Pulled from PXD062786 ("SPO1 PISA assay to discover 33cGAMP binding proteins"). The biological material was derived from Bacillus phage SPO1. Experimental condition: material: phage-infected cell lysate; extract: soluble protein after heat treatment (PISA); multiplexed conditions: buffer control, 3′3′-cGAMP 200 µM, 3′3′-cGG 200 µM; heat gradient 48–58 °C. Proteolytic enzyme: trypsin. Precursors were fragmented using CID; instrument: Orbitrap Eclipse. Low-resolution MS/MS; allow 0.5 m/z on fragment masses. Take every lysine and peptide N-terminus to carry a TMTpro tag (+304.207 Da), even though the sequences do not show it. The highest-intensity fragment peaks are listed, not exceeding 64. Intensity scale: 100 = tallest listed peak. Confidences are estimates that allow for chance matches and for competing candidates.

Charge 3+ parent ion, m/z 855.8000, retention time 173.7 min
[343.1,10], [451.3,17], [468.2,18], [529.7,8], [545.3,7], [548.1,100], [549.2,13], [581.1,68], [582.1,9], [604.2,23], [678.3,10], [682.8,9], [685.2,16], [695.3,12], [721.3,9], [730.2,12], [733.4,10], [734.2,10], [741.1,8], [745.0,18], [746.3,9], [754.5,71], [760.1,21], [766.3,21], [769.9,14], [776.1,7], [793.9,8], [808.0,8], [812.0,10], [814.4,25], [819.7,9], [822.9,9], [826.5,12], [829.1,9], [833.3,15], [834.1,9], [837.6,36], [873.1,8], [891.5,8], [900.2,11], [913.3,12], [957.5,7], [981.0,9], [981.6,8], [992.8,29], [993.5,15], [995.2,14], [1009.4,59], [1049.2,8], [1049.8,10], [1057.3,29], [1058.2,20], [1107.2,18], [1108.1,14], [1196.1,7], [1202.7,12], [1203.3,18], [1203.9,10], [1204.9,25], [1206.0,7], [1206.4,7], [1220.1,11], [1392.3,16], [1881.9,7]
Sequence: YIPGDGAEIGDFLVEHPK
Reliability: 99%
Modified residues: only the fixed ones | Monoisotopic mass: 2564.3772 Da | Bond coverage: 10 of 17 | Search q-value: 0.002 | Neutral mass: 2564.378 Da | Cleavage: one end was not made by the enzyme
Annotated peaks: 451.3 [y1+], 548.1 [y2+], 685.2 [y3+], 343.1 [y3++], 814.4 [y4+], 913.3 [y5+], 730.2 [y10++], 992.8 [y16++], 1049.8 [y17++], 468.2 [b1+], 581.1 [b2+], 678.3 [b3+], 1107.2 [b8+], 1392.3 [b11+], 826.5 [b13++], 1009.4 [b16++], 549.2 [y2+ M+1], 582.1 [b2+ M+1], 1108.1 [b8+ M+1]